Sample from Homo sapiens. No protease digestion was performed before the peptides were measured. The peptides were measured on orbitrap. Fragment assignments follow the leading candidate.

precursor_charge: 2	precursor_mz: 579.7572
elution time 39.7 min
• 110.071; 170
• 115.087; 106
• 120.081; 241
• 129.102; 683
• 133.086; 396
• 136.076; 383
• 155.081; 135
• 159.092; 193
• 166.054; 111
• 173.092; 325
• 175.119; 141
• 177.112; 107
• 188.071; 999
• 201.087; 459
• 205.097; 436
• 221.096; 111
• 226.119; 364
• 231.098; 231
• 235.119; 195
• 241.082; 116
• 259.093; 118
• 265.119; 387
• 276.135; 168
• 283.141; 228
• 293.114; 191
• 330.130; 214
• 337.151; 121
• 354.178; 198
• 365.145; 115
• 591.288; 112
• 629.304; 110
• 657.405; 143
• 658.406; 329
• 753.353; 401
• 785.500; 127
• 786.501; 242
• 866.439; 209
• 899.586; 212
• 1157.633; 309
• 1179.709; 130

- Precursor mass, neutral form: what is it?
  With 1.00728 as the proton mass, (m/z − 1.00728) × 2 = 1157.500 Da.

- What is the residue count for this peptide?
  Peptide length = 11 residues.

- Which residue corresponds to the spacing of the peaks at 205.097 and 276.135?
  They sit 71.038 apart, and that matches alanine (A) (residue mass 71.037).

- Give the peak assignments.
  y1	205.097
y2	276.135
y6	629.304
b2	201.087
b3	330.130
a2	173.092
imm(W)	159.092

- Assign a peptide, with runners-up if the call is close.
  * AEEAEPQGAAW (confident, 99%)

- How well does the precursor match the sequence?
  The theoretical value, m/z 579.7567, yields a relative error of +0.8 ppm.